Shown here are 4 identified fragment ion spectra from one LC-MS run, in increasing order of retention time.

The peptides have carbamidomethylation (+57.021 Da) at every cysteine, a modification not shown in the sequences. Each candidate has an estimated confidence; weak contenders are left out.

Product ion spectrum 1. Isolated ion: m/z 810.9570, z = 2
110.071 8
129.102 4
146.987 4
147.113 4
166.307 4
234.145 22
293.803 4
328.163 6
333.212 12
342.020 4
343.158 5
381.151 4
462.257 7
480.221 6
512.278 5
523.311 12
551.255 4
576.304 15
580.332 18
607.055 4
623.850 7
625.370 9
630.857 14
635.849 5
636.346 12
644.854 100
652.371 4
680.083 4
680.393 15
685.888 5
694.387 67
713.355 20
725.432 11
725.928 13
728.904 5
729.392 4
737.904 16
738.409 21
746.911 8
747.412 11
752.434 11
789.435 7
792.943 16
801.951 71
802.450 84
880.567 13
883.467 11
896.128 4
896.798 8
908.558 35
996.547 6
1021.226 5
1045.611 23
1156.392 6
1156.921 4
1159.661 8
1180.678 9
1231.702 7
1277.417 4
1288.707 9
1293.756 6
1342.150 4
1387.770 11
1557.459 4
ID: (+42.01)-ERLAILGIHNEVSK
Match probability: 99%
Mods: acetylation on the N-terminus
Observed mass: 1619.899 Da
What each peak is: 147.113 = y1, 234.145 = y2, 333.212 = y3, 462.257 = y4, 576.304 = y5, 713.355 = y6, 883.467 = y8, 996.547 = y9, 1180.678 = y11, 1293.756 = y12, 725.432 = y13(2+), 328.163 = b2, 512.278 = b4, 625.370 = b5, 908.558 = b8, 1045.611 = b9, 523.311 = b9(2+), 1159.661 = b10, 580.332 = b10(2+), 1288.707 = b11, 644.854 = b11(2+), 1387.770 = b12, 694.387 = b12(2+), 737.904 = b13(2+), 129.102 = y1-H2O, 635.849 = b11-H2O(2+), 636.346 = b11-NH3(2+), 728.904 = b13-H2O(2+), 729.392 = b13-NH3(2+), 880.567 = a8, 801.951 = p-H2O(2+), 802.450 = p-NH3(2+), 381.151 = int HNE, 480.221 = int HNEV, 110.071 = immonium H, 725.928 = y13(2+) 13C, 738.409 = b13(2+) 13C

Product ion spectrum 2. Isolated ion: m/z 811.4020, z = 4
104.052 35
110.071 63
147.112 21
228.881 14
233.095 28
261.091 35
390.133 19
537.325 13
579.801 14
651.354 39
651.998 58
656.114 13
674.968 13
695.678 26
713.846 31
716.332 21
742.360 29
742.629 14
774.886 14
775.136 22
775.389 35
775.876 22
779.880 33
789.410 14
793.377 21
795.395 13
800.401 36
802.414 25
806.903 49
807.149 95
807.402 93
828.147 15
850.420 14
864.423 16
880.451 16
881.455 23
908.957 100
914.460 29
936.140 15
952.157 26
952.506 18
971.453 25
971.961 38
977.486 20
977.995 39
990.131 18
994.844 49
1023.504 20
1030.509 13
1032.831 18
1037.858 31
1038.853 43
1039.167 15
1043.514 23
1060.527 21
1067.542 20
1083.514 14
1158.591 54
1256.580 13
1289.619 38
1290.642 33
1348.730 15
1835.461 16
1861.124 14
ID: MEEIGRISIEMHGTLEDQLSHLRQYEK
Match probability: 90%
Mods: none
Observed mass: 3241.579 Da
What each peak is: 147.112 = y1, 651.354 = y10(2+), 880.451 = y14(2+), 908.957 = y15(2+), 977.486 = y16(2+), 651.998 = y16(3+), 695.678 = y17(3+), 994.844 = y25(3+), 1037.858 = y26(3+), 261.091 = b2, 390.133 = b3, 716.332 = b6, 1158.591 = b10, 579.801 = b10(2+), 1289.619 = b11, 713.846 = b12(2+), 742.360 = b13(2+), 971.453 = b17(2+), 1032.831 = b26(3+), 1043.514 = y8-NH3, 1083.514 = b19-NH3(2+), 233.095 = a2, 806.903 = p-H2O(4+), 807.149 = p-NH3(4+), 104.052 = immonium M, 110.071 = immonium H, 807.402 = p-NH3(4+) 13C, 971.961 = b17(2+) 13C, 977.995 = y16(2+) 13C

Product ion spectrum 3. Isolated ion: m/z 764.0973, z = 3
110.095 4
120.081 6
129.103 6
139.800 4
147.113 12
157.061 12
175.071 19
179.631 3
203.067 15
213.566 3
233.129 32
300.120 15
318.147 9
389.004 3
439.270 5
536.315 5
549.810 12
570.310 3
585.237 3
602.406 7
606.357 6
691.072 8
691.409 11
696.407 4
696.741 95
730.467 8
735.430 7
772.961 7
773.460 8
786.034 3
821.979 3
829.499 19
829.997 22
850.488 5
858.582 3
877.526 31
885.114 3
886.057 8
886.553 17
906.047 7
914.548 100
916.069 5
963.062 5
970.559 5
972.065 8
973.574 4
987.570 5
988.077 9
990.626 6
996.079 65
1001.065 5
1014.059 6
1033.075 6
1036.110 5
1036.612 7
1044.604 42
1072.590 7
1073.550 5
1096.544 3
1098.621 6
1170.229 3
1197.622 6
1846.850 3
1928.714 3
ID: SDPYGIIRVGNQIFQSRVIK
Match probability: 99%
Mods: none
Observed mass: 2289.270 Da
What each peak is: 147.113 = y1, 602.406 = y5, 730.467 = y6, 877.526 = y7, 439.270 = y7(2+), 990.626 = y8, 772.961 = y13(2+), 829.499 = y14(2+), 914.548 = y16(2+), 996.079 = y17(2+), 1044.604 = y18(2+), 696.741 = y18(3+), 203.067 = b2, 300.120 = b3, 1072.590 = b19(2+), 129.103 = y1-H2O, 973.574 = y8-NH3, 906.047 = y16-NH3(2+), 987.570 = y17-NH3(2+), 1036.110 = y18-NH3(2+), 175.071 = a2, 318.147 = int PYG, 120.081 = immonium F, 773.460 = y13(2+) 13C, 829.997 = y14(2+) 13C, 988.077 = y17-NH3(2+) 13C, 1036.612 = y18-NH3(2+) 13C

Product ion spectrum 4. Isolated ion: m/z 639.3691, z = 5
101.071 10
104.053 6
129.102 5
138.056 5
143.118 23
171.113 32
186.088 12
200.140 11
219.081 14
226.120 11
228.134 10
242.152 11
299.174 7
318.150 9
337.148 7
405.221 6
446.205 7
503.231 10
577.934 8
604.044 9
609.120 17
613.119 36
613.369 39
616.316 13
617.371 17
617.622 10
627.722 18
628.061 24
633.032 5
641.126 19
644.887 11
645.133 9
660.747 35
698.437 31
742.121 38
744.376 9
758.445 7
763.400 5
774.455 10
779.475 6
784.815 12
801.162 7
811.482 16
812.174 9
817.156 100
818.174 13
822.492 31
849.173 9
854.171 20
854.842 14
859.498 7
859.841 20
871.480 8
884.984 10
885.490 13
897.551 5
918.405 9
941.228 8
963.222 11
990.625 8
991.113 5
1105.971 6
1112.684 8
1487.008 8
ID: VAM(+15.99)ANIQPQMLVAGATSIARRANRILLVAK
Match probability: 90%
Mods: oxidation on M3
Observed mass: 3191.809 Da
What each peak is: 604.044 = y17(3+), 627.722 = y18(3+), 990.625 = y19(2+), 660.747 = y19(3+), 698.437 = y20(3+), 1112.684 = y21(2+), 742.121 = y21(3+), 784.815 = y22(3+), 817.156 = y23(3+), 859.841 = y24(3+), 897.551 = y25(3+), 171.113 = b2, 318.150 = b3, 503.231 = b5, 616.316 = b6, 744.376 = b7, 129.102 = y1-H2O, 200.140 = y2-H2O, 143.118 = a2, 186.088 = int AN, 219.081 = int AM(+15.99), 226.120 = int QP, 228.134 = int NI, 242.152 = int IQ, 299.174 = int ANI, 101.071 = immonium Q, 104.053 = immonium M, 628.061 = y18(3+) 13C

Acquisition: The sample analysed here came from Homo sapiens. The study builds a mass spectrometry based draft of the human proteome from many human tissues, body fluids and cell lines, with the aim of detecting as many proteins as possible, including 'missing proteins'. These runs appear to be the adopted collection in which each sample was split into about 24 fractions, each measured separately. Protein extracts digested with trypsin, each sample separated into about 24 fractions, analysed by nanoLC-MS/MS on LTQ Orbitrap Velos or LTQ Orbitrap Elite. Proteins were subjected to digestion with trypsin. How were the ions fragmented? By HCD.